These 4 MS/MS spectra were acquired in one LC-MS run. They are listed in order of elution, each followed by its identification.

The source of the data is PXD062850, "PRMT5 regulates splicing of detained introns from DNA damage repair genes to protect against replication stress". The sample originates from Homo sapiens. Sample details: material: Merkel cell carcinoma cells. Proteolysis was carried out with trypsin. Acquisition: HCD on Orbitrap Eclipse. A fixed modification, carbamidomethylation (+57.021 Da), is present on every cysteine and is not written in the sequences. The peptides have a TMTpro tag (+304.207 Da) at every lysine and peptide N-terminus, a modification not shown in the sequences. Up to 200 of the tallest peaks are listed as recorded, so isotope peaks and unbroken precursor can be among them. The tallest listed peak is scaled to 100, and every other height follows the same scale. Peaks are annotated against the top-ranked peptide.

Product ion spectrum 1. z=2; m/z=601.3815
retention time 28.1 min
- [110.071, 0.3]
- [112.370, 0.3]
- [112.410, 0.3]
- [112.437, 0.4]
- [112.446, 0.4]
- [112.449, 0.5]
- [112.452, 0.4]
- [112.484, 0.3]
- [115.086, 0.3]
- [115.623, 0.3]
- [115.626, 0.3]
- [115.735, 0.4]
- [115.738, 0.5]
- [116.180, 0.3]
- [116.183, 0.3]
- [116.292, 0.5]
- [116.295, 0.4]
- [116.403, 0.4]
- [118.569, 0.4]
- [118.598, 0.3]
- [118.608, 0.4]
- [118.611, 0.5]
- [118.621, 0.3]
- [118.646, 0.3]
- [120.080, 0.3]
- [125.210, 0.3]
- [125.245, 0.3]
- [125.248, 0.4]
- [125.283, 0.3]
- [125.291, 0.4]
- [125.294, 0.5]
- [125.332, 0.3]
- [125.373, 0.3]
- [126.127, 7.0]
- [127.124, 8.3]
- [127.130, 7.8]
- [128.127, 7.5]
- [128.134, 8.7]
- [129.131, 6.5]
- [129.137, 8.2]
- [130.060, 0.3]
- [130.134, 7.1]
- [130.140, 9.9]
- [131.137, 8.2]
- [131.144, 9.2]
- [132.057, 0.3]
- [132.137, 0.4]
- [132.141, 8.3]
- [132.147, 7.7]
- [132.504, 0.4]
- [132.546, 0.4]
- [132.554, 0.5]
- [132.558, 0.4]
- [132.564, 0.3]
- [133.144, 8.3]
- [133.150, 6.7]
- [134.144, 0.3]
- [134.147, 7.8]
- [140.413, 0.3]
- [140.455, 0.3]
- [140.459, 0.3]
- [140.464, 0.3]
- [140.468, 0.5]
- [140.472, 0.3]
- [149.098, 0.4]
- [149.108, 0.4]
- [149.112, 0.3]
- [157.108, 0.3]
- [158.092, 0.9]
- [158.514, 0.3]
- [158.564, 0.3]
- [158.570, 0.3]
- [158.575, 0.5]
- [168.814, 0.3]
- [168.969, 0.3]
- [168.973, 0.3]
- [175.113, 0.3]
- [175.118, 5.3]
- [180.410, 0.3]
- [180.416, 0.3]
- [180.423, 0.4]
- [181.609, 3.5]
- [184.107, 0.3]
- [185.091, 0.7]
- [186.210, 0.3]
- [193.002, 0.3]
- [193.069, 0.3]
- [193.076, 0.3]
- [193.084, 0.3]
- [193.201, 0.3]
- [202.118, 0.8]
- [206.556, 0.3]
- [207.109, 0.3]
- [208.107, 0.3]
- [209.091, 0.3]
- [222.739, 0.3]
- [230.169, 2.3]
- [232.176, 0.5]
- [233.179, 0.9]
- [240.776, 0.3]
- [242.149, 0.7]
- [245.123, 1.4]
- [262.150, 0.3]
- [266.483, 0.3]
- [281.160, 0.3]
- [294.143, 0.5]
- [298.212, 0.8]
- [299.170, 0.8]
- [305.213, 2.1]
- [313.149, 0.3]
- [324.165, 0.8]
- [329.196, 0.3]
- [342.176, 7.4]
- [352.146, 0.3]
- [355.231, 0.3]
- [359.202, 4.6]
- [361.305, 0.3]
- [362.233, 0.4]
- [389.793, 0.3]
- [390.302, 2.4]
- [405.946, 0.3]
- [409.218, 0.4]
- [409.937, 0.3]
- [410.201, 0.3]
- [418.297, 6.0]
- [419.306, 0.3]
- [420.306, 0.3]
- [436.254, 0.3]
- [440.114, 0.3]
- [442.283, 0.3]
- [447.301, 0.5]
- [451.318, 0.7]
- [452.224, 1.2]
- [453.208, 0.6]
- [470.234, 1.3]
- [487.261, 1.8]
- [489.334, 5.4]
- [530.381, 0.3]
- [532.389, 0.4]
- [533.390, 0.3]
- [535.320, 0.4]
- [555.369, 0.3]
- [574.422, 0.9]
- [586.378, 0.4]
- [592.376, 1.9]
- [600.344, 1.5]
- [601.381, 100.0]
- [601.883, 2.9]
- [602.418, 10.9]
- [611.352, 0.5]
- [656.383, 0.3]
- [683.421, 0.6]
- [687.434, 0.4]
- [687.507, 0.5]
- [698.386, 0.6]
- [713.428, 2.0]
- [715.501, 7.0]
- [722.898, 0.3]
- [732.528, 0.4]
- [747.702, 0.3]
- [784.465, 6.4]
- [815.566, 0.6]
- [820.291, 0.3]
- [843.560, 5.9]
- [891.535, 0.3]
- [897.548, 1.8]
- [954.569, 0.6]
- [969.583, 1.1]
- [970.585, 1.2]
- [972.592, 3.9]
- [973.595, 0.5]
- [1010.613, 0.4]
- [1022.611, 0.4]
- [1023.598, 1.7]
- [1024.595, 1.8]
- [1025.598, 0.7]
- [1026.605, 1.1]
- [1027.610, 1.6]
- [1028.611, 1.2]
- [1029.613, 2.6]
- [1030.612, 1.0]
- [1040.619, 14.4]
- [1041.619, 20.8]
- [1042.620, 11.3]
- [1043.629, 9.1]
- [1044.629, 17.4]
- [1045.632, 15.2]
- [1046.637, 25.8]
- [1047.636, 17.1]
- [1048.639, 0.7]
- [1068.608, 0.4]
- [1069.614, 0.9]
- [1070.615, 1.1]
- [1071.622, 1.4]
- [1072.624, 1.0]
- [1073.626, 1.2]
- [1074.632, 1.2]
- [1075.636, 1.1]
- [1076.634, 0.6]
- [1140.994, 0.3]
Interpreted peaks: 175.118: y1; 262.150: y2; 359.202: y3; 487.261: y4; 713.428: y6; 784.465: y7; 418.297: b1; 489.334: b2; 715.501: b4; 843.560: b5; 157.108: y1-H2O; 158.092: y1-NH3; 245.123: y2-NH3; 342.176: y3-NH3; 470.234: y4-NH3; 1010.613: b7-NH3; 390.302: a1; 574.422: a3; 687.507: a4; 815.566: a5; 592.376: precursor-H2O^2+; 601.381: precursor^2+; 298.212: int ALI; 313.149: int QPS; 355.231: int LIQ; 305.213: intact tag; 126.127: tag reporter; 127.124: tag reporter; 127.130: tag reporter; 128.127: tag reporter; 128.134: tag reporter; 129.131: tag reporter; 129.137: tag reporter; 130.134: tag reporter; 130.140: tag reporter; 131.137: tag reporter; 131.144: tag reporter; 132.137: tag reporter; 132.141: tag reporter; 132.147: tag reporter; 133.144: tag reporter; 133.150: tag reporter; 134.144: tag reporter; 134.147: tag reporter; 601.883: precursor^2+ iso1
Leading candidate: LALIQPSR
Probability: 99%
Lower-ranked matches: none in contention
Order not shown by the fragments: none

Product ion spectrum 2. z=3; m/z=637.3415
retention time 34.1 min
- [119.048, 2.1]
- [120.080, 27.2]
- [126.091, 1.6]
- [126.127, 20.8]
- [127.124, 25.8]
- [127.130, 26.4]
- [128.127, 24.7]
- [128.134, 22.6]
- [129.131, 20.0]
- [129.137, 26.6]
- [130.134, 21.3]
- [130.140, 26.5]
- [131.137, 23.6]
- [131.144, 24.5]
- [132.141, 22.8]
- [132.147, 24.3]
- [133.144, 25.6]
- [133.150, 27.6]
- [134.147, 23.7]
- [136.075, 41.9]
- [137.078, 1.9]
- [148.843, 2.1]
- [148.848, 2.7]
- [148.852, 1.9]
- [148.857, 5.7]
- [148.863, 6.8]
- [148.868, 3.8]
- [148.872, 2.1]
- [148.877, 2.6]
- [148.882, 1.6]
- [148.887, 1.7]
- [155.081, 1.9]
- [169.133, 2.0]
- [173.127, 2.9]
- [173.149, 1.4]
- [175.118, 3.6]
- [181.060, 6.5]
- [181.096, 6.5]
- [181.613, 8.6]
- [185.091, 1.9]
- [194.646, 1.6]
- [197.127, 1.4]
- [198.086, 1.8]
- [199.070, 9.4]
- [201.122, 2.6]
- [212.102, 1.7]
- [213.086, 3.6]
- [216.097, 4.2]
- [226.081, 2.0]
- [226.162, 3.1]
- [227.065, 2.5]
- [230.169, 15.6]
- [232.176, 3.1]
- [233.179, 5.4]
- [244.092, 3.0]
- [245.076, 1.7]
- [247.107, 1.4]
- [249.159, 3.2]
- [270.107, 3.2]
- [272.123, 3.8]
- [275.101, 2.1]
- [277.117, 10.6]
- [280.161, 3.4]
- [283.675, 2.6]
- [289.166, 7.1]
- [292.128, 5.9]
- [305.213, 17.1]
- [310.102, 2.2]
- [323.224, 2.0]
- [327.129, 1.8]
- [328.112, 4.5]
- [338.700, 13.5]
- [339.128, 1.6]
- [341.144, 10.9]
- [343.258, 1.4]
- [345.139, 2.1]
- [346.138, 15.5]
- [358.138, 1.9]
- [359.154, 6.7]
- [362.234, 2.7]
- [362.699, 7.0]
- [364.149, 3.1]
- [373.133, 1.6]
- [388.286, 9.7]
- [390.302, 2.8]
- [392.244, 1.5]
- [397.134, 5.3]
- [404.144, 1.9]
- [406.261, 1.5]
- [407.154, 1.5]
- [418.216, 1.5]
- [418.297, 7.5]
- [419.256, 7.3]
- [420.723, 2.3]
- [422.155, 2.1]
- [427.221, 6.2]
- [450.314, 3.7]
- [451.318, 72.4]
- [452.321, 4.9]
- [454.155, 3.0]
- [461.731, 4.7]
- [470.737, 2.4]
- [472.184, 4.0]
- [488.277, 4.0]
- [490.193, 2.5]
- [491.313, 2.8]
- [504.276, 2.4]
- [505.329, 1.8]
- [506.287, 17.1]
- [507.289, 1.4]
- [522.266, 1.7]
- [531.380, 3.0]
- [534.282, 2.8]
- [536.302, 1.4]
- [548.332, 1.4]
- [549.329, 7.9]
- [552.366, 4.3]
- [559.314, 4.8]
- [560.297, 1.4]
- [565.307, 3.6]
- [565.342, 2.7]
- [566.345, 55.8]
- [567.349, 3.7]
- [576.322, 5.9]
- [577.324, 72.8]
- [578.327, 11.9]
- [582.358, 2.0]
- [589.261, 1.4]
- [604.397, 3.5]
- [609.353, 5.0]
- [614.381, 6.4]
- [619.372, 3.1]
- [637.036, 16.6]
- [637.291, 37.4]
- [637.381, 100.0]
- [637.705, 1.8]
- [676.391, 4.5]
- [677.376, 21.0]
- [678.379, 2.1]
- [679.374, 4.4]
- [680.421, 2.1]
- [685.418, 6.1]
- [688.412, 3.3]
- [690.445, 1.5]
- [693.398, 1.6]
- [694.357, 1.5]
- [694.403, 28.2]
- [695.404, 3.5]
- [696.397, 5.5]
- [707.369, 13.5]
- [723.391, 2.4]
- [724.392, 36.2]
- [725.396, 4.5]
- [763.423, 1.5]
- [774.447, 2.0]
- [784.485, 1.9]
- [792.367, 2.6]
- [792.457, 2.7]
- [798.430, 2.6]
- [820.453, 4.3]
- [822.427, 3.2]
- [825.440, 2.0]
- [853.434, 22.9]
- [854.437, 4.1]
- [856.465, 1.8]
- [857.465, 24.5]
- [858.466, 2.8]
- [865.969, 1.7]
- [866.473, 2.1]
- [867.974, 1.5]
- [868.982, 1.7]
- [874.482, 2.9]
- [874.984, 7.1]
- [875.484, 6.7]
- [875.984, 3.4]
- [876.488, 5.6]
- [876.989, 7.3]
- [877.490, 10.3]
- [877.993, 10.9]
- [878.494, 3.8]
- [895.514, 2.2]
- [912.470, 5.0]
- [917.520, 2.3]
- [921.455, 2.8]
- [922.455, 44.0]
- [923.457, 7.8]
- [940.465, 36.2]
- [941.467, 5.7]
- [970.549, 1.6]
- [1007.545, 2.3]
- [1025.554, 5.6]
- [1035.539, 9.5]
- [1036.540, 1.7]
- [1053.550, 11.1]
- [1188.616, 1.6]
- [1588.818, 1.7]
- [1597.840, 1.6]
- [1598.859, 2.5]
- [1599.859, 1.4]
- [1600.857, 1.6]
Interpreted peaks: 451.318: y1; 226.162: y1^2+; 566.345: y2; 283.675: y2^2+; 694.403: y3; 857.465: y4; 970.549: y5; 419.256: b1; 506.287: b2; 577.324: b3; 724.392: b4; 853.434: b5; 940.465: b6; 1053.550: b7; 548.332: y2-H2O; 676.391: y3-H2O; 677.376: y3-NH3; 338.700: y3-H2O^2+; 420.723: y4-NH3^2+; 694.357: y9-NH3^2+; 488.277: b2-H2O; 559.314: b3-H2O; 560.297: b3-NH3; 707.369: b4-NH3; 922.455: b6-H2O; 1035.539: b7-H2O; 549.329: a3; 696.397: a4; 825.440: a5; 912.470: a6; 1025.554: a7; 173.127: int SL-CO; 201.122: int SL; 216.097: int QD-CO; 244.092: int QD; 277.117: int FE; 292.128: int YQ; 346.138: int FES-H2O; 364.149: int FES; 407.154: int YQD; 120.080: F immonium; 136.075: Y immonium; 305.213: intact tag; 126.127: tag reporter; 127.124: tag reporter; 127.130: tag reporter; 128.127: tag reporter; 128.134: tag reporter; 129.131: tag reporter; 129.137: tag reporter; 130.134: tag reporter; 130.140: tag reporter; 131.137: tag reporter; 131.144: tag reporter; 132.141: tag reporter; 132.147: tag reporter; 133.144: tag reporter; 133.150: tag reporter; 134.147: tag reporter; 137.078: Y immonium iso1; 452.321: y1 iso1; 507.289: b2 iso1; 567.349: y2 iso1; 578.327: b3 iso1; 678.379: y3-NH3 iso1; 695.404: y3 iso1; 725.396: b4 iso1; 854.437: b5 iso1; 858.466: y4 iso1; 923.457: b6-H2O iso1; 941.467: b6 iso1; 1036.540: b7-H2O iso1
Leading candidate: NSAFESLYQDK
Probability: 99%
Lower-ranked matches: none in contention
Order not shown by the fragments: none

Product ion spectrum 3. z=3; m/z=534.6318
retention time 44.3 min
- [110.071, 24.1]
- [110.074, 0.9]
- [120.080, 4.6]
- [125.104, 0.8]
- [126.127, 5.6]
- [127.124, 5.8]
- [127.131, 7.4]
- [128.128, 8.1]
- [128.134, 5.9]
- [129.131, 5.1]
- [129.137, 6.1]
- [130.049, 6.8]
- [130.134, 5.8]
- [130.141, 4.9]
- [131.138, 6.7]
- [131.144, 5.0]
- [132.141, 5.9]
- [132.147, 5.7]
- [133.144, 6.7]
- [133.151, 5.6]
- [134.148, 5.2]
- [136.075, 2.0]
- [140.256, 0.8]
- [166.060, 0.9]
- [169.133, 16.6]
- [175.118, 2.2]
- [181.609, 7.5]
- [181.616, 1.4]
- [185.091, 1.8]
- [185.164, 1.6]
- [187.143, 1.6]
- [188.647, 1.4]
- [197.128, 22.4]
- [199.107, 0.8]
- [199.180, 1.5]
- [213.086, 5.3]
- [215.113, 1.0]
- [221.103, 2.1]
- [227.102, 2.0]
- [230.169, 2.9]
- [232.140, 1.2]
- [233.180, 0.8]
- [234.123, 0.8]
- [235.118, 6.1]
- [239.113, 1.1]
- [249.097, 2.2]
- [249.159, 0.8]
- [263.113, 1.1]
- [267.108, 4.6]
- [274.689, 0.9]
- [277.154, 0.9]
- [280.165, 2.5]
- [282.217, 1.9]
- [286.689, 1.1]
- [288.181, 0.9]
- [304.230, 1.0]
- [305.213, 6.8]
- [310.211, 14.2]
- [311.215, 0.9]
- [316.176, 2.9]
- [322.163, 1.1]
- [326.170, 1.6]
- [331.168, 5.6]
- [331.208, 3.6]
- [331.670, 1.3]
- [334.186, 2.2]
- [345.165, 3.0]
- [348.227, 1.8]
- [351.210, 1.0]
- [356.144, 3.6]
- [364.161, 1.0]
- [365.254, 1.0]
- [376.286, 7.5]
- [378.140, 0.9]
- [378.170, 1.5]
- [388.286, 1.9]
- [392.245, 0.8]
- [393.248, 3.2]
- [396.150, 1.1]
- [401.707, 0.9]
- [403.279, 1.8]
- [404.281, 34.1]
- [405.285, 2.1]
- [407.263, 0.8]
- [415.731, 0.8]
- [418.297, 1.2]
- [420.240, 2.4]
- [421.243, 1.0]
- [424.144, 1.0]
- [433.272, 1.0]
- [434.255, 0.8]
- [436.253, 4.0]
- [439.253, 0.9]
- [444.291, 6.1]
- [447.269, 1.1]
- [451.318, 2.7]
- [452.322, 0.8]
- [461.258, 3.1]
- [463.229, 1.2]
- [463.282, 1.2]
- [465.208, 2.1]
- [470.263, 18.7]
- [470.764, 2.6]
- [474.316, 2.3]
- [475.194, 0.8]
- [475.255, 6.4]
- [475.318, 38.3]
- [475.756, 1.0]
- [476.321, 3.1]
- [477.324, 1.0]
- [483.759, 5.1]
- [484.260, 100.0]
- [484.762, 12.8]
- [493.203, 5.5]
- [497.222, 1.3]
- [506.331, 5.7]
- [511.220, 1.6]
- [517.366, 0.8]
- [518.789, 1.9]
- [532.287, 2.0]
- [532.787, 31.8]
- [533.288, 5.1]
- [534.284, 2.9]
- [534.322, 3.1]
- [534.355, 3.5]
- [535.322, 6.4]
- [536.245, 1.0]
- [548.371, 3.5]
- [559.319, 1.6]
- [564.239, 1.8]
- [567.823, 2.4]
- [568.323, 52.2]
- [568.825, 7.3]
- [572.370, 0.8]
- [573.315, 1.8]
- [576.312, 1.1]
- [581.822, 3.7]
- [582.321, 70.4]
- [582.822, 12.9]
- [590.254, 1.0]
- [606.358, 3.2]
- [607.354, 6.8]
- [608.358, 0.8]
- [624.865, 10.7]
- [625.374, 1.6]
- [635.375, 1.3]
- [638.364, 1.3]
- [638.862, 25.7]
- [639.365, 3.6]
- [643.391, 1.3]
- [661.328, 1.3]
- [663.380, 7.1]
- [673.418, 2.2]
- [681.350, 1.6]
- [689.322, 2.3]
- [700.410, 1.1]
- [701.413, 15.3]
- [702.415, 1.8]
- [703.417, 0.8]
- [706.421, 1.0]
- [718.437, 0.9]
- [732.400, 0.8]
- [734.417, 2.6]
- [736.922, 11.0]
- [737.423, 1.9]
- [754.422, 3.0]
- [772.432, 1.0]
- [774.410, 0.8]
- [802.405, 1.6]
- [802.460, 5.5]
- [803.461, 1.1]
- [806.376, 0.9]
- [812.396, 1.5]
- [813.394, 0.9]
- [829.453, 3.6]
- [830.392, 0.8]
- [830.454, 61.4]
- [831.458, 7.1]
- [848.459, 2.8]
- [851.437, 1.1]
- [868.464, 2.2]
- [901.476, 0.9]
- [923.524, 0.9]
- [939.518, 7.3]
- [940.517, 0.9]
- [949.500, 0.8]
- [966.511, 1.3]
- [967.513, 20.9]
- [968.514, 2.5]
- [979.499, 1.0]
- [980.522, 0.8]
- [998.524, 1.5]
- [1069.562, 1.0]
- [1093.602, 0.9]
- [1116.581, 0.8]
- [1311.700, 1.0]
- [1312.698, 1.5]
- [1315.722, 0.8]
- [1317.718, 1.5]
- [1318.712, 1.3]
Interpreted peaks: 175.118: y1; 232.140: y2; 331.208: y3; 444.291: y4; 607.354: y5; 754.422: y6; 868.464: y7; 436.253: b1; 606.358: b3; 663.380: b4; 734.417: b5; 848.459: b6; 215.113: y2-NH3; 851.437: y7-NH3; 979.499: y9-NH3; 830.454: b6-H2O; 706.421: a5; 120.080: F immonium; 136.075: Y immonium; 305.213: intact tag; 126.127: tag reporter; 127.124: tag reporter; 127.131: tag reporter; 128.128: tag reporter; 128.134: tag reporter; 129.131: tag reporter; 129.137: tag reporter; 130.134: tag reporter; 130.141: tag reporter; 131.138: tag reporter; 131.144: tag reporter; 132.141: tag reporter; 132.147: tag reporter; 133.144: tag reporter; 133.151: tag reporter; 134.148: tag reporter; 608.358: y5 iso1; 831.458: b6-H2O iso1
Leading candidate: MVAGANFYIVGR
Probability: 99%
Lower-ranked matches: none in contention
Order not shown by the fragments: V2-A3

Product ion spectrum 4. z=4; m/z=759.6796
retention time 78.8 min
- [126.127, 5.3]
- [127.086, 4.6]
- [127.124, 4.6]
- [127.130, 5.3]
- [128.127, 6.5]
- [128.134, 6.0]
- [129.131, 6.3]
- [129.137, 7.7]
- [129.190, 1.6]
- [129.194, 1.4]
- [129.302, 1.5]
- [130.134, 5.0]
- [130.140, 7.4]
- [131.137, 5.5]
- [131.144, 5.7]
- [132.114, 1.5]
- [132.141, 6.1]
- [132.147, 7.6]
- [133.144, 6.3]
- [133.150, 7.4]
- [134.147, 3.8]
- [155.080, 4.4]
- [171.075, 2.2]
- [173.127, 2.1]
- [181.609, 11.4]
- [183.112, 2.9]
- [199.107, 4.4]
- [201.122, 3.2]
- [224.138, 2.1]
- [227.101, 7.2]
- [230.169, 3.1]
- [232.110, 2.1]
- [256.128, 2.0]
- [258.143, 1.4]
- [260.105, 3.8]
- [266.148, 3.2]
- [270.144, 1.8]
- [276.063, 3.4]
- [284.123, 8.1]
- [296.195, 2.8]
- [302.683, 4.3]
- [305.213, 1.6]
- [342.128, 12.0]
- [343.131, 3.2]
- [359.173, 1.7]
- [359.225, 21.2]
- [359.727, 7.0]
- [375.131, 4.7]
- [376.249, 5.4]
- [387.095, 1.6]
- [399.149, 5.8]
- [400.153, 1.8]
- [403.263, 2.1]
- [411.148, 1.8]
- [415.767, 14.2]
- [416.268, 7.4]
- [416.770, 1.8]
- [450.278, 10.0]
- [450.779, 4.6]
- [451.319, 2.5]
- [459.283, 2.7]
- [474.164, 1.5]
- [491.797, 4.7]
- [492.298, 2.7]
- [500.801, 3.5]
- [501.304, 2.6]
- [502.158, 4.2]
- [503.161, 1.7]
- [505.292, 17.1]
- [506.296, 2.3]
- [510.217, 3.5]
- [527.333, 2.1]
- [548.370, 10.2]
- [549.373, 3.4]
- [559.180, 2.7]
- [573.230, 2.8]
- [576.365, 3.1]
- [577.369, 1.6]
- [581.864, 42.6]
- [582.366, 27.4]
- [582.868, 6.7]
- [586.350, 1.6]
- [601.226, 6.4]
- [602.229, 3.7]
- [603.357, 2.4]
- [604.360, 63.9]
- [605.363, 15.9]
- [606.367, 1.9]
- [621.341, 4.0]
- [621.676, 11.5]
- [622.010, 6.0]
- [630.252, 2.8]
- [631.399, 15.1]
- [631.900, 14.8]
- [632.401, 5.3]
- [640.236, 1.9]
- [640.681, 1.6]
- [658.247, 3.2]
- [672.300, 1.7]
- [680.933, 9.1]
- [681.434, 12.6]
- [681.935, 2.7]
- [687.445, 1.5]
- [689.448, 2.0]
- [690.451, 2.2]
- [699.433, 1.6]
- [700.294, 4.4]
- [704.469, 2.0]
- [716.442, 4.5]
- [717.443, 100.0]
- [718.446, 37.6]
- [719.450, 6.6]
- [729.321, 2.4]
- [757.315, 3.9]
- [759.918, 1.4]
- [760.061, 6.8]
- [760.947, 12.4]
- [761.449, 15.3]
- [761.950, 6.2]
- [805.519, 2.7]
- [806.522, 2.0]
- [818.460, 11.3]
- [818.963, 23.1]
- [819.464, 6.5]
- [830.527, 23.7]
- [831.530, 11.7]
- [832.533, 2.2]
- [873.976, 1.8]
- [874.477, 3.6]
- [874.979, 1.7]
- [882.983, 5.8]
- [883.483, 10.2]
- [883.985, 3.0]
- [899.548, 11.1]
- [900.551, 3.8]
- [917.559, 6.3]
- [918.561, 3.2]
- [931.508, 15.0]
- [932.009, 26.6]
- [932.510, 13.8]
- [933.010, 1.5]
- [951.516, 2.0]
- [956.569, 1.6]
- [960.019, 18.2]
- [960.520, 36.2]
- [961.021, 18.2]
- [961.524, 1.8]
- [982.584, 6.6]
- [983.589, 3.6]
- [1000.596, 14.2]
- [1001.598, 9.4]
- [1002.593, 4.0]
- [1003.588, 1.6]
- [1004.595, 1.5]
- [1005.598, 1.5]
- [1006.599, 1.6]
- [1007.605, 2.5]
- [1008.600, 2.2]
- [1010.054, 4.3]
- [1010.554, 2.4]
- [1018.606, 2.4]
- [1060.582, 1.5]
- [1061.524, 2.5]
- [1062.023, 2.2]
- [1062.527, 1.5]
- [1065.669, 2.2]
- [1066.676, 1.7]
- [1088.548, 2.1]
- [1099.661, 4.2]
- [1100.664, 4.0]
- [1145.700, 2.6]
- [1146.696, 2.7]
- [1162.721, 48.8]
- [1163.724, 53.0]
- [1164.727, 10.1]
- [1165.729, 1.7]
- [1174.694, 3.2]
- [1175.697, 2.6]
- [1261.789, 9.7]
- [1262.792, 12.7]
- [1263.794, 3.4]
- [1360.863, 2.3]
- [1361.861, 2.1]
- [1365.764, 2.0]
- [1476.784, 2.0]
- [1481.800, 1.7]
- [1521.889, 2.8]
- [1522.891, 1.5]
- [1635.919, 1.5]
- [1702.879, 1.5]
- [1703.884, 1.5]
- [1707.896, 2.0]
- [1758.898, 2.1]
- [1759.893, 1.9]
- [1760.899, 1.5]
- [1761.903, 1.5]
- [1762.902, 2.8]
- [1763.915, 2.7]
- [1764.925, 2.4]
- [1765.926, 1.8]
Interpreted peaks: 451.319: y1; 548.370: y2; 704.469: y3; 805.519: y4; 403.263: y4^2+; 1065.669: y6; 1162.721: y7; 581.864: y7^2+; 1261.789: y8; 631.399: y8^2+; 1360.863: y9; 680.933: y9^2+; 1635.919: y11; 818.460: y11^2+; 882.983: y12^2+; 931.508: y13^2+; 621.341: y13^3+; 960.019: y14^2+; 376.249: b1; 505.292: b2; 604.360: b3; 717.443: b4; 830.527: b5; 917.559: b6; 1018.606: b7; 1174.694: b9; 687.445: y3-NH3; 1145.700: y7-NH3; 873.976: y12-H2O^2+; 586.350: b3-H2O; 699.433: b4-H2O; 899.548: b6-H2O; 1000.596: b7-H2O; 1099.661: b8-H2O; 576.365: a3; 689.448: a4; 1146.696: a9; 127.086: int GP-CO; 155.080: int GP; 173.127: int IS-CO; 183.112: int IS-H2O; 199.107: int PE-CO; 201.122: int IS; 227.101: int PE; 232.110: int CV-CO; 258.143: int TVG; 260.105: int CV; 276.063: int DC; 284.123: int GPE; 296.195: int VVP; 342.128: int PED; 359.173: int CVV; 375.131: int DCV; 399.149: int GPED; 502.158: int PEDC; 601.226: int PEDCV; 700.294: int PEDCVV; 305.213: intact tag; 126.127: tag reporter; 127.124: tag reporter; 127.130: tag reporter; 128.127: tag reporter; 128.134: tag reporter; 129.131: tag reporter; 129.137: tag reporter; 130.134: tag reporter; 130.140: tag reporter; 131.137: tag reporter; 131.144: tag reporter; 132.141: tag reporter; 132.147: tag reporter; 133.144: tag reporter; 133.150: tag reporter; 134.147: tag reporter; 343.131: int PED iso1; 400.153: int GPED iso1; 503.161: int PEDC iso1; 506.296: b2 iso1; 549.373: y2 iso1; 577.369: a3 iso1; 582.366: y7^2+ iso1; 582.868: y7^2+ iso2; 602.229: int PEDCV iso1; 605.363: b3 iso1; 606.367: b3 iso2; 631.900: y8^2+ iso1; 632.401: y8^2+ iso2; 681.434: y9^2+ iso1; 681.935: y9^2+ iso2; 718.446: b4 iso1; 719.450: b4 iso2; 806.522: y4 iso1; 831.530: b5 iso1; 832.533: b5 iso2; 874.477: y12-H2O^2+ iso1; 874.979: y12-H2O^2+ iso2; 883.483: y12^2+ iso1; 883.985: y12^2+ iso2; 900.551: b6-H2O iso1; 918.561: b6 iso1; 932.009: y13^2+ iso1; 932.510: y13^2+ iso2; 933.010: y13^2+ iso3; 960.520: y14^2+ iso1; 961.021: y14^2+ iso2; 961.524: y14^2+ iso3; 1001.598: b7-H2O iso1; 1002.593: b7-H2O iso2; 1003.588: b7-H2O iso3; 1066.676: y6 iso1; 1100.664: b8-H2O iso1; 1163.724: y7 iso1; 1164.727: y7 iso2; 1165.729: y7 iso3; 1175.697: b9 iso1; 1262.792: y8 iso1; 1263.794: y8 iso2; 1361.861: y9 iso1
Leading candidate: AEVLISTVGPEDCVVPFLTRPK
Probability: 99%
Lower-ranked matches: none in contention
Order not shown by the fragments: D12-C13, F17-L18